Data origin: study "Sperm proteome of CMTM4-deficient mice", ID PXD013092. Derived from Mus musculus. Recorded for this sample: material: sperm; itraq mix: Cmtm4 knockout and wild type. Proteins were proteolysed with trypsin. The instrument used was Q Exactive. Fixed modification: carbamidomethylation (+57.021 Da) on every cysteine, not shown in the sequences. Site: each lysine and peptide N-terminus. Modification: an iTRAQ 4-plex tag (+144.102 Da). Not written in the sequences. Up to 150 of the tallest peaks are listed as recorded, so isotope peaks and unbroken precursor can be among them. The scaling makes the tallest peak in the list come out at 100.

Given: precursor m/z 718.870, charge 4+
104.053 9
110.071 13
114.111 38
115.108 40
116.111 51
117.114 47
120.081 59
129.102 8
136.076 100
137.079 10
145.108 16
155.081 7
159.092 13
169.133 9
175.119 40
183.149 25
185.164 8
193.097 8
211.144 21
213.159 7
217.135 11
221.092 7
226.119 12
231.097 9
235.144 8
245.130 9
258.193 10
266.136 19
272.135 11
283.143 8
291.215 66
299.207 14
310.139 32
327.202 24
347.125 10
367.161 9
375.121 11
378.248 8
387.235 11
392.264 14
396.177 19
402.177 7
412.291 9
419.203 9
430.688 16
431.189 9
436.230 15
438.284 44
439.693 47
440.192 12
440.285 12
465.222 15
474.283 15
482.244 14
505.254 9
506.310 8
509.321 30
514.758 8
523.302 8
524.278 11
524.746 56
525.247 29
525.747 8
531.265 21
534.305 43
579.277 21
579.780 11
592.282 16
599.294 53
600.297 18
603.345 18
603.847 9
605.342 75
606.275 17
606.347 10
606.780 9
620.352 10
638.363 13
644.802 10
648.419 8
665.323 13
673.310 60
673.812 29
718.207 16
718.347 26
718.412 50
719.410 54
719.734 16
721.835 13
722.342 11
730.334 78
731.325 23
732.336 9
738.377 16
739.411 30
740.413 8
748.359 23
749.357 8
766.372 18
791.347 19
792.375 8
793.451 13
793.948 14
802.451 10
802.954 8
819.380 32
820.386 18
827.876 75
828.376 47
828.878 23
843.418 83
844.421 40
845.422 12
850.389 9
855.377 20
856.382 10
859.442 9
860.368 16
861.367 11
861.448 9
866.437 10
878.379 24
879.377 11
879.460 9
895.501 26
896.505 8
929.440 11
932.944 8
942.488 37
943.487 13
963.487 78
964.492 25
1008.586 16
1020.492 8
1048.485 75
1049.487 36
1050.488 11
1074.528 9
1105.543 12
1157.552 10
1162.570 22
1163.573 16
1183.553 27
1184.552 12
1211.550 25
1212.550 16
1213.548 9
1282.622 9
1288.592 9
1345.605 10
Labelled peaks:
y1 +K: 291.22
y2 +F: 438.28
y3 +A: 509.32
y4 +E: 638.36
y5 +T: 739.41
y7 +GV: 895.50
y8 +L: 1008.59
b3 +SSW: 505.25
b5 +WT: 792.38
b6 +H: 929.44
b6²⁺: 465.22
b7²⁺ +V: 514.76
b8 +E: 1157.55
b8²⁺: 579.28
b9 +M: 1288.59
b9²⁺: 644.80
b10 +G: 1345.61
b10²⁺: 673.31
b11²⁺ +P: 721.84
b13²⁺ +PD: 827.88
b15²⁺ +PI: 932.94
y4-H2O: 620.35
b22-H2O²⁺: 1282.62
int PPD: 310.14
int GPPD: 367.16
imm(M): 104.05
imm(H): 110.07
imm(F): 120.08
imm(W): 159.09
tag ion: 145.11
tag reporter: 114.11
tag reporter: 115.11
tag reporter: 116.11
tag reporter: 117.11
b8²⁺ iso1: 579.78
b10²⁺ iso1: 673.81
b11²⁺ iso1: 722.34
y5 iso1: 740.41
b13²⁺ iso1: 828.38
b13²⁺ iso2: 828.88
y7 iso1: 896.51
Potential peptides:
1. SSWWTHVEMGPPDPILGVTEAFK [confident, 99%]
Mods: only the fixed ones
Elemental formula: C128[13C]6H198N30[15N]2O36S
Theoretical neutral mass: 2871.4509 Da
Backbone bonds with an ion: 16 of 22
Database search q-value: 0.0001
Termini: one end was not made by the enzyme